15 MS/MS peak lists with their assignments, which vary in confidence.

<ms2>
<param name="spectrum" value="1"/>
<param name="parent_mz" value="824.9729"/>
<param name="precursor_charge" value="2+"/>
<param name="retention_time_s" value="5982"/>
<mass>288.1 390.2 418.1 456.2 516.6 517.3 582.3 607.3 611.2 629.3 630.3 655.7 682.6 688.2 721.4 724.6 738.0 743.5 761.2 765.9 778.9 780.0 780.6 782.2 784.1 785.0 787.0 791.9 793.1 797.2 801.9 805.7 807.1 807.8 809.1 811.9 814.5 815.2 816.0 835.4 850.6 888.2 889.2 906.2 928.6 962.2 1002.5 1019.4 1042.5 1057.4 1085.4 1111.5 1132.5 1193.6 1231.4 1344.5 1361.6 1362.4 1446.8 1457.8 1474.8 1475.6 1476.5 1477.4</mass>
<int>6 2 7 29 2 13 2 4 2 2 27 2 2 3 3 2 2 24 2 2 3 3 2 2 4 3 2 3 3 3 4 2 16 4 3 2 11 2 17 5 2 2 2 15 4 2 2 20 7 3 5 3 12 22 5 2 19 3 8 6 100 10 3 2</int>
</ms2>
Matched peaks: 288.1 y2, 456.2 y4, 607.3 y5, 835.4 y7, 906.2 y8, 1019.4 y9, 1132.5 y10, 1231.4 y11, 517.3 b2, 630.3 b3, 743.5 b4, 814.5 b5, 928.6 b6, 1042.5 b7, 1193.6 b8, 1361.6 b10, 1474.8 b11, 889.2 y8-NH3, 1457.8 b11-NH3, 1446.8 a11, 816.0 parent-H2O++
Peptide call: [TMTpro]-LVILANNC[Trioxidation]PALR (90%)
Explained intensity: 73%; Bonds covered: 10 of 11; Organism: Homo sapiens

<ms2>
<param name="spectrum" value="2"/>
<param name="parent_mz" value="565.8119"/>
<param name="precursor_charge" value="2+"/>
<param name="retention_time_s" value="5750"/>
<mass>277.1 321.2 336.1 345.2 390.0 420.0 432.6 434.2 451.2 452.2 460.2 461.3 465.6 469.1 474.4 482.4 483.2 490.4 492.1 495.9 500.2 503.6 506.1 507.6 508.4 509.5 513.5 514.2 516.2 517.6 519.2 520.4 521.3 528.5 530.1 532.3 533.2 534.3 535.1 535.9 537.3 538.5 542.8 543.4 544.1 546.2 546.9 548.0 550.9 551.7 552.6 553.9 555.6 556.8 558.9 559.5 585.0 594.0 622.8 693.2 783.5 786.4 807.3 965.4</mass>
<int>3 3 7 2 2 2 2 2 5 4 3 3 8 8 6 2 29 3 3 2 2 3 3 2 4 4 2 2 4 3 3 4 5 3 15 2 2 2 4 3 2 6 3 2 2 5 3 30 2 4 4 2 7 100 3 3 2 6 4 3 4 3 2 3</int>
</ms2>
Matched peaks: 546.2 b2, 965.4 b6, 528.5 b2-H2O, 556.8 parent-H2O++
Peptide call: [TMTpro]-QIFNGTF (25%) / something unlisted (75%)

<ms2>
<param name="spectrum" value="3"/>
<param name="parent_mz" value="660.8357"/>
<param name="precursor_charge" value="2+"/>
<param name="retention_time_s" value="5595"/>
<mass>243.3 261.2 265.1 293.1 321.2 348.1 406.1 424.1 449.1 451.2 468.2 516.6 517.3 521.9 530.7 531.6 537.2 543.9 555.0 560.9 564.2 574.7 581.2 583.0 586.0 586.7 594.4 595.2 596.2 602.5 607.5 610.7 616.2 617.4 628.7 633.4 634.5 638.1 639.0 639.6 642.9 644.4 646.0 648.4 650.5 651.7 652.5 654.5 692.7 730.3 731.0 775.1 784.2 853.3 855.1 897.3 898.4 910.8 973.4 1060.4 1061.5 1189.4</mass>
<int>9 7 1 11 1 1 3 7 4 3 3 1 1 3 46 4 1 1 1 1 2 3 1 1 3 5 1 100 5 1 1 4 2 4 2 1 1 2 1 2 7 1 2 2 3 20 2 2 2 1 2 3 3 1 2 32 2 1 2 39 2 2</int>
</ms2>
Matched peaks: 261.2 y2, 424.1 y3, 468.2 b1, 784.2 b4, 897.3 b5, 1060.4 b6, 1189.4 b7, 406.1 y3-H2O, 651.7 parent-H2O++, 898.4 b5 M+1, 1061.5 b6 M+1
Peptide call: [TMTpro]-YSNDLYEL (99%)
Explained intensity: 31%; Bonds covered: 5 of 7; Organism: Homo sapiens

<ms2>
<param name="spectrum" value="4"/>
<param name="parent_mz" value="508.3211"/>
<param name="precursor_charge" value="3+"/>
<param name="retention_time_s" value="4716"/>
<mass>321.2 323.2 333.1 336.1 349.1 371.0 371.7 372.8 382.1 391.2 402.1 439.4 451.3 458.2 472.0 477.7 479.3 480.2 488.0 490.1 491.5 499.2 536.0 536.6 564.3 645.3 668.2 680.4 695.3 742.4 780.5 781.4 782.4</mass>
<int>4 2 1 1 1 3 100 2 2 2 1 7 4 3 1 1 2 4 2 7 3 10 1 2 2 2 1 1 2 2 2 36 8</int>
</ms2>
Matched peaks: 451.3 y1, 371.7 y4++, 781.4 b4, 782.4 b4 M+1
Peptide call: [TMTpro]-VYTIPPPK[TMTpro] (98%)
Explained intensity: 66%; Bonds covered: 2 of 7

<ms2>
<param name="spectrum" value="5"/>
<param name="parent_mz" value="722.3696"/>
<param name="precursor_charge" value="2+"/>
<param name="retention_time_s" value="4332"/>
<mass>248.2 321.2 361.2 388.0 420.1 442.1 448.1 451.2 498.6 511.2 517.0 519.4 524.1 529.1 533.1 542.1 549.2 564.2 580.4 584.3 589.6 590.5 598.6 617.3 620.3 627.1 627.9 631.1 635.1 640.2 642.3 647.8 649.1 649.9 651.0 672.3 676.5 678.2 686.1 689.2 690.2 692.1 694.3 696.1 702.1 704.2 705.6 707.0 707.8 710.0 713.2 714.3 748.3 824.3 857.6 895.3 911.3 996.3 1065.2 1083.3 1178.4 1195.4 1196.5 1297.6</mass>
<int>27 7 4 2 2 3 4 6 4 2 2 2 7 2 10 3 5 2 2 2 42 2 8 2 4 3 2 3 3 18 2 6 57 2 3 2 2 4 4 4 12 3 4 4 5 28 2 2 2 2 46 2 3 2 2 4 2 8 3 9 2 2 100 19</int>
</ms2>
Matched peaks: 248.2 y2, 361.2 y3, 448.1 y4, 549.2 y5, 696.1 y6, 911.3 y8, 533.1 b2, 620.3 b3, 748.3 b4, 895.3 b5, 996.3 b6, 1083.3 b7, 1196.5 b8, 1297.6 b9, 678.2 y6-H2O, 1178.4 b8-H2O, 713.2 parent-H2O++
Peptide call: [TMTpro]-DLSQM[Oxidation]TSITQ (99%)
Explained intensity: 48%; Bonds covered: 8 of 9; Organism: Homo sapiens

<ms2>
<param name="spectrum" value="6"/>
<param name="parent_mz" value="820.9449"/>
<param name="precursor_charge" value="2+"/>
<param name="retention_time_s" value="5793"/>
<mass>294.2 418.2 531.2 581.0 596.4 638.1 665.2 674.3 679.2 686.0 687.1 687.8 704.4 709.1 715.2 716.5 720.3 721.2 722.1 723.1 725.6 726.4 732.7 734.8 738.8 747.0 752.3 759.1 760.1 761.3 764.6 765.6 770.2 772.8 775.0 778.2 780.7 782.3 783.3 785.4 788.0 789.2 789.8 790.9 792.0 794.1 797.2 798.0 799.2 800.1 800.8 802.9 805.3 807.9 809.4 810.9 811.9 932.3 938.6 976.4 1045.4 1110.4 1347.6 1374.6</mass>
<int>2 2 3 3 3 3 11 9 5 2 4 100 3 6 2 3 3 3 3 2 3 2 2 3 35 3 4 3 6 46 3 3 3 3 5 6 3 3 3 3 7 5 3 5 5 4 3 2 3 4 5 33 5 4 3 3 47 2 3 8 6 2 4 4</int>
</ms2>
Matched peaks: 665.2 y7, 794.1 y8, 1110.4 y12, 418.2 b1, 531.2 b2, 976.4 b7, 1374.6 b12, 811.9 parent-H2O++
Peptide call: [TMTpro]-IISAASEGGANVFT (65%) / something unlisted (35%)

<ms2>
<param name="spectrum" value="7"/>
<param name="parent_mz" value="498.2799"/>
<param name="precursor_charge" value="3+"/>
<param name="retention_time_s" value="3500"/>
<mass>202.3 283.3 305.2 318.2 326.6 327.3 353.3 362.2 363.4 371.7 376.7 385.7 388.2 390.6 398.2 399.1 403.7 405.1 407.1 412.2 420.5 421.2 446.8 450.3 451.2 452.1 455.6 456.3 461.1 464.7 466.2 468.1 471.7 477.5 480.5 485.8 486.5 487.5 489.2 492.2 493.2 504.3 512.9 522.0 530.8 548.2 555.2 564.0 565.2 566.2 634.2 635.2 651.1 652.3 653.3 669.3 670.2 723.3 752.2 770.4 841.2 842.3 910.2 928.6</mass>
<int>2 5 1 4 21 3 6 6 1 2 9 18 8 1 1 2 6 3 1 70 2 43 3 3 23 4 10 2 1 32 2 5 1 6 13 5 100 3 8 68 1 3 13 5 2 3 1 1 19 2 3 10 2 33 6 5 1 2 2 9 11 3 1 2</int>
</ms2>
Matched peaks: 451.2 y1, 565.2 y2, 283.3 y2++, 652.3 y3, 326.6 y3++, 723.3 y4, 362.2 y4++, 669.3 b3, 770.4 b4, 385.7 b4++, 841.2 b5, 421.2 b5++, 464.7 b6++, 634.2 y3-H2O, 635.2 y3-NH3, 376.7 b4-H2O++, 412.2 b5-H2O++, 455.6 b6-H2O++, 512.9 b7-H2O++, 492.2 parent-H2O+++, 452.1 y1 M+1, 566.2 y2 M+1, 653.3 y3 M+1, 670.2 b3 M+1, 842.3 b5 M+1
Peptide call: [TMTpro]-SYNTASNK[TMTpro] (99%)
Explained intensity: 66%; Bonds covered: 5 of 7; Organism: Homo sapiens

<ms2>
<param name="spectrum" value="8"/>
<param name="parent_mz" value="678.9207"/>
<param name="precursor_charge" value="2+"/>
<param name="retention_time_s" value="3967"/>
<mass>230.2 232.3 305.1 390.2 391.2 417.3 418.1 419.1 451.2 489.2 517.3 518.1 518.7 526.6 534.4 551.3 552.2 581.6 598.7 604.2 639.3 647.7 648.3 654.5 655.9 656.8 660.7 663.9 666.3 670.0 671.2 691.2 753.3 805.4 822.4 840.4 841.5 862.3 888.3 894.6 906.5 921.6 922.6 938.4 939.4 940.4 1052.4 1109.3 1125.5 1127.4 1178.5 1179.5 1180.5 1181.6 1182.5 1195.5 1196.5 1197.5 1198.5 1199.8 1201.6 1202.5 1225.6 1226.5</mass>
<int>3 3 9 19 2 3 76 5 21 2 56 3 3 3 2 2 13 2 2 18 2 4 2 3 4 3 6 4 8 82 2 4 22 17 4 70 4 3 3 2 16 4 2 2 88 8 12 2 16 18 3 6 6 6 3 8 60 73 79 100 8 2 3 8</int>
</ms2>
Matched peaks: 451.2 y1, 552.2 y2, 666.3 y3, 753.3 y4, 840.4 y5, 939.4 y6, 418.1 b1, 517.3 b2, 604.2 b3, 691.2 b4, 805.4 b5, 906.5 b6, 648.3 y3-H2O, 822.4 y5-H2O, 390.2 a1, 489.2 a2, 670.0 parent-H2O++, 419.1 b1 M+1, 518.1 b2 M+1, 841.5 y5 M+1, 940.4 y6 M+1
Peptide call: [TMTpro]-LVSSNTK[TMTpro] (99%)
Explained intensity: 52%; Bonds covered: 6 of 6

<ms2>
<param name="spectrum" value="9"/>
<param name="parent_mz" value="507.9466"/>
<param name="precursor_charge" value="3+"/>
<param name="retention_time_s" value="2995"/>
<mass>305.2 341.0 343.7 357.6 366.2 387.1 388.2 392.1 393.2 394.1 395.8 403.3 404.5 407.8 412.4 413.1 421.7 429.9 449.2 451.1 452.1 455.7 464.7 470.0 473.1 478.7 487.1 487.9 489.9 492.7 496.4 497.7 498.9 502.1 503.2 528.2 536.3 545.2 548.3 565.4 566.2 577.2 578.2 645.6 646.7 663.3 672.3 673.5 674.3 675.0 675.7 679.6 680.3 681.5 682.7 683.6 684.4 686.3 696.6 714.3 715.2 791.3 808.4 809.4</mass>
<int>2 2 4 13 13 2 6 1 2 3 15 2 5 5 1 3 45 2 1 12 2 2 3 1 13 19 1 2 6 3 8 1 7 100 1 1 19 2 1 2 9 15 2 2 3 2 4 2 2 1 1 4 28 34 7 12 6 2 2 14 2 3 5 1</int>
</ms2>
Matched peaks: 451.1 y1, 566.2 y2, 680.3 y3, 808.4 y4, 473.1 y5++, 577.2 b3, 714.3 b4, 357.6 b4++, 421.7 b5++, 478.7 b6++, 536.3 b7++, 791.3 y4-NH3, 395.8 y4-H2O++, 502.1 parent-H2O+++, 452.1 y1 M+1, 578.2 b3 M+1, 715.2 b4 M+1, 809.4 y4 M+1
Peptide call: [TMTpro]-SGQHQNDK[TMTpro] (99%)
Explained intensity: 64%; Bonds covered: 5 of 7; Organism: Homo sapiens

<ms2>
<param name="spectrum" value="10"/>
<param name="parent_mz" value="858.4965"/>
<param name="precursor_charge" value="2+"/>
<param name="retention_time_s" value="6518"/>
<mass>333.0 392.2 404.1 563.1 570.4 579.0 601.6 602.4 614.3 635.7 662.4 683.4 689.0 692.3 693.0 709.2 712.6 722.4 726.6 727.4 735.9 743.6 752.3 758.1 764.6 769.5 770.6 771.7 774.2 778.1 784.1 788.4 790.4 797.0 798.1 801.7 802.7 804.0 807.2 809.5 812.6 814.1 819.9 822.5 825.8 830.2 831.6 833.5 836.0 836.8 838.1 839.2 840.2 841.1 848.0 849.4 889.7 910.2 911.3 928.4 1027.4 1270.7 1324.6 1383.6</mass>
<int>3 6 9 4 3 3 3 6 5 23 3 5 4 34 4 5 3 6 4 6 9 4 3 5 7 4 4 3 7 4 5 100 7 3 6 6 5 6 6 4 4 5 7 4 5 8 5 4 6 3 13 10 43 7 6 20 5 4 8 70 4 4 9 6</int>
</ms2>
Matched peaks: 333.0 y3, 774.2 y8, 928.4 y10, 1027.4 y11, 1324.6 y14, 392.2 b1, 602.4 b3, 788.4 b5, 1270.7 b11, 1383.6 b12, 911.3 y10-NH3, 849.4 parent-H2O++
Peptide call: [TMTpro]-SPISVPGGSALISNL (99%)
Explained intensity: 41%; Bonds covered: 7 of 14; Organism: Homo sapiens

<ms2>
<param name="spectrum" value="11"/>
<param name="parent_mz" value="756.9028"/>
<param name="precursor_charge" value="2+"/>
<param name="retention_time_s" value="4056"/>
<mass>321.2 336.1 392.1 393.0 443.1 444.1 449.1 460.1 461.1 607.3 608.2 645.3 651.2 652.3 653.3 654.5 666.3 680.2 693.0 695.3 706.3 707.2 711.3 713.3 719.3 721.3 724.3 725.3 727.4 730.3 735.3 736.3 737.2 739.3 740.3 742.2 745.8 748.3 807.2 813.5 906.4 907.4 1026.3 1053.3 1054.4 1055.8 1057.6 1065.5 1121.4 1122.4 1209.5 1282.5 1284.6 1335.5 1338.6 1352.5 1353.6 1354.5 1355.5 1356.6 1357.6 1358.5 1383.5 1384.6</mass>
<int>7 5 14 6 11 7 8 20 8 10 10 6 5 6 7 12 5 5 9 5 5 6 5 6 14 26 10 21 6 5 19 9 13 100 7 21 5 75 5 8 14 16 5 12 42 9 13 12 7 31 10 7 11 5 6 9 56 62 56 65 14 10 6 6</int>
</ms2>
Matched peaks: 460.1 y4, 607.3 y5, 706.3 y6, 1121.4 y11, 392.1 b1, 449.1 b2, 807.2 b6, 906.4 b7, 1053.3 b8, 1338.6 b11, 443.1 y4-NH3, 748.3 parent-H2O++, 461.1 y4 M+1
Peptide call: [TMTpro]-SGPSSSVFPTSR (75%) / something unlisted (25%)

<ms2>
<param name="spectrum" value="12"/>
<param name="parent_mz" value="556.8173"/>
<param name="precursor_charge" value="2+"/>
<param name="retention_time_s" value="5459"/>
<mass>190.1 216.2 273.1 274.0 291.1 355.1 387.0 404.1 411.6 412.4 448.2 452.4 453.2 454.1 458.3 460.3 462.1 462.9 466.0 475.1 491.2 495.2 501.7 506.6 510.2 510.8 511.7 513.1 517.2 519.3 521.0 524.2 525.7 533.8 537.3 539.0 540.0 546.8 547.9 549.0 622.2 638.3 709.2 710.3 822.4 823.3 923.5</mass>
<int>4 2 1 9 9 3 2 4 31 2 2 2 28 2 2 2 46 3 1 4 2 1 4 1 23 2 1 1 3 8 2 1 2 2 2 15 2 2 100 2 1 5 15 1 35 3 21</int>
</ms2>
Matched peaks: 190.1 y2, 291.1 y3, 404.1 y4, 475.1 y5, 491.2 b2, 638.3 b3, 709.2 b4, 822.4 b5, 923.5 b6, 274.0 y3-NH3, 387.0 y4-NH3, 547.9 parent-H2O++, 710.3 b4 M+1, 823.3 b5 M+1
Peptide call: [TMTpro]-SVFALTNG (99%)
Explained intensity: 51%; Bonds covered: 5 of 7; Organism: Homo sapiens

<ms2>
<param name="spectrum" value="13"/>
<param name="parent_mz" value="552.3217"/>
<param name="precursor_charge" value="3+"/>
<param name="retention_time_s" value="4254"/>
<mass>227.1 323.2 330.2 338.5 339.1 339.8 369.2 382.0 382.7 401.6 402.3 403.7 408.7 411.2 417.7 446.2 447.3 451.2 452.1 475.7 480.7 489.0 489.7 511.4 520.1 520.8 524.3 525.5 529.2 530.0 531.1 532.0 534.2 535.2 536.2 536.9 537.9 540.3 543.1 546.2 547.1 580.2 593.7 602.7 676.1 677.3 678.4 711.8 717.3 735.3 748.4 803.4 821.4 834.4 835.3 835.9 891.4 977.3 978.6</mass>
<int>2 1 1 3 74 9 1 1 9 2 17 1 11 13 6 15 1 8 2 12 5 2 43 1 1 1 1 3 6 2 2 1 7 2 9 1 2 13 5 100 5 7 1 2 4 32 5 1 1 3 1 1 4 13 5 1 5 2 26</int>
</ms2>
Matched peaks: 451.2 y1, 580.2 y2, 677.3 y3, 339.1 y3++, 382.7 y4++, 821.4 y5, 411.2 y5++, 735.3 b4, 834.4 b5, 417.7 b5++, 891.4 b6, 446.2 b6++, 489.7 b7++, 602.7 b9++, 402.3 y5-H2O++, 408.7 b5-H2O++, 480.7 b7-H2O++, 546.2 parent-H2O+++, 452.1 y1 M+1, 678.4 y3 M+1, 835.3 b5 M+1
Peptide call: [TMTpro]-LESTVGSPEK[TMTpro] (99%)
Explained intensity: 73%; Bonds covered: 6 of 9; Organism: Homo sapiens

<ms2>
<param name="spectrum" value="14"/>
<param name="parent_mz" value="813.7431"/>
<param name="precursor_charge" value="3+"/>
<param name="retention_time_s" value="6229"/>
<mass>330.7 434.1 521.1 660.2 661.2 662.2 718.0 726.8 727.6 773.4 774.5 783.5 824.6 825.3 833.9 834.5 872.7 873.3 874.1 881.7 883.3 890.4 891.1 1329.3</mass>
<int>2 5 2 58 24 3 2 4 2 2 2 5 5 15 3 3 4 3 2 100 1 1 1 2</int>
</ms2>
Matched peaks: 660.2 y5, 773.4 y6, 825.3 y14++, 434.1 b1, 521.1 b2, 726.8 b11++, 783.5 b12++, 833.9 b13++, 774.5 b12-H2O++, 881.7 b14-H2O++, 661.2 y5 M+1
Peptide call: [TMTpro]-ESPDGNNVAC[Trioxidation]ILTLPPYQR (35%) / something unlisted (65%)

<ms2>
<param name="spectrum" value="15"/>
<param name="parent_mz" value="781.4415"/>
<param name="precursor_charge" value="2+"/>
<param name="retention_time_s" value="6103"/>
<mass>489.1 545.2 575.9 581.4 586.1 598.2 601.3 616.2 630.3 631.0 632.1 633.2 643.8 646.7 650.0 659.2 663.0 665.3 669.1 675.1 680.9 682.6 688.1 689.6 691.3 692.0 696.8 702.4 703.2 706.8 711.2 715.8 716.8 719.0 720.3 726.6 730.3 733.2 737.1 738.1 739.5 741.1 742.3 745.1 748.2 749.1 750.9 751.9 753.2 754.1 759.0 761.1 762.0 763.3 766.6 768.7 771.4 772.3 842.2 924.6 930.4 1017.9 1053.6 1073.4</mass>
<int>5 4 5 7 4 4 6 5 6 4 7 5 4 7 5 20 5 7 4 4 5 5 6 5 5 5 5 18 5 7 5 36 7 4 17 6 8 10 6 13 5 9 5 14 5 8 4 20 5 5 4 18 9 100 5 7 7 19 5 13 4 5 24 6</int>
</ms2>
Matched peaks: 632.1 y7, 745.1 y8, 842.2 y9, 1073.4 y12, 489.1 b2, 720.3 b5, 930.4 b7, 702.4 b5-H2O, 772.3 parent-H2O++, 703.2 b5-H2O M+1
Peptide call: [TMTpro]-AIGSSPLGSGEGLL (70%) / something unlisted (30%)

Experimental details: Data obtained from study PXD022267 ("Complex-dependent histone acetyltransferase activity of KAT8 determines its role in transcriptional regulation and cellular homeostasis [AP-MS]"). Sample from Homo sapiens. The study examines how the acetyltransferase KAT8 acts within the NSL and MSL complexes in human cells. For this interactome part, FLAG-tagged NSL complex members (KANSL2, KANSL3, KAT8) were immunoprecipitated from THP-1 cells and compared with parental THP-1 cells, four replicates each, multiplexed with TMTpro. Sample conditions: strain: THP-1; material: cells, anti-FLAG immunoprecipitate; treatment: anti-FLAG pull-down; mixed bait: parental, FLAG-KANSL2, FLAG-KANSL3, FLAG-KAT8. Proteolysis: trypsin. Instrument used: Orbitrap Fusion Lumos. Fragmentation used: CID. Fragment m/z values are accurate only to about 0.5.